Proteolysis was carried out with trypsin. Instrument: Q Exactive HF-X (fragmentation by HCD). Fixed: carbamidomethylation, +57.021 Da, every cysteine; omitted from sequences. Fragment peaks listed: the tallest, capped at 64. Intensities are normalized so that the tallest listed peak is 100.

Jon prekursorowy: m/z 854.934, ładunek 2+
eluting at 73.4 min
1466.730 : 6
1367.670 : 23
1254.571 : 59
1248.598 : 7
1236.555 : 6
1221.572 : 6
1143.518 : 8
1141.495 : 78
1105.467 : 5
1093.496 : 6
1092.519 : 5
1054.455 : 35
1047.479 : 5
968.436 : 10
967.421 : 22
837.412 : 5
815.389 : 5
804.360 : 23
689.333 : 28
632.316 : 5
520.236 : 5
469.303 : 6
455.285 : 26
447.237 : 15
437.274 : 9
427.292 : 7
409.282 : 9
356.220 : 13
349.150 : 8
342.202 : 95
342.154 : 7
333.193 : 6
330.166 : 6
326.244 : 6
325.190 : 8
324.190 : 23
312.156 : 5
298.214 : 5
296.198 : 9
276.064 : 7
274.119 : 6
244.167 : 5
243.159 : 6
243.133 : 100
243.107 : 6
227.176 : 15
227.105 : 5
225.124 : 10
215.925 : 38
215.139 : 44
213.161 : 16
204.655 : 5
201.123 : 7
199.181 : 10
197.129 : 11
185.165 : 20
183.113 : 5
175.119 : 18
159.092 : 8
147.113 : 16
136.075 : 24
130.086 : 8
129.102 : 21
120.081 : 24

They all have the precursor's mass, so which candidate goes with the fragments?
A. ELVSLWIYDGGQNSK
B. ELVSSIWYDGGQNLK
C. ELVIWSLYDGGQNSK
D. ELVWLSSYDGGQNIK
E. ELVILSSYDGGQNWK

Choose E, ELVILSSYDGGQNWK.

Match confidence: 99%
Peak annotations: 243.133 is b(2) | 342.202 is b(3) | 1141.495 is y(10) | 1254.571 is y(11) | 215.139 is a(2) | 1054.455 is y(9) | 689.333 is y(6) | 455.285 is b(4) | 136.075 is imm Y | 324.190 is b(3)-H2O | 804.360 is y(7) | 1367.670 is y(12) | 967.421 is y(8) | 129.102 is y(1)-H2O | 185.165 is int LV-CO | 147.113 is y(1) | 213.161 is int LV | 447.237 is y(3) | 227.176 is int IL | 225.124 is b(2)-H2O | 199.181 is int IL-CO | 437.274 is b(4)-H2O | 159.092 is imm W | 130.086 is y(1)-NH3 | 201.123 is int LS | 427.292 is a(4) | 1236.555 is y(11)-H2O | 333.193 is y(2) | 326.244 is int LVI | 243.107 is int QN | 1466.730 is y(13) | 632.316 is y(5) | 183.113 is int LS-H2O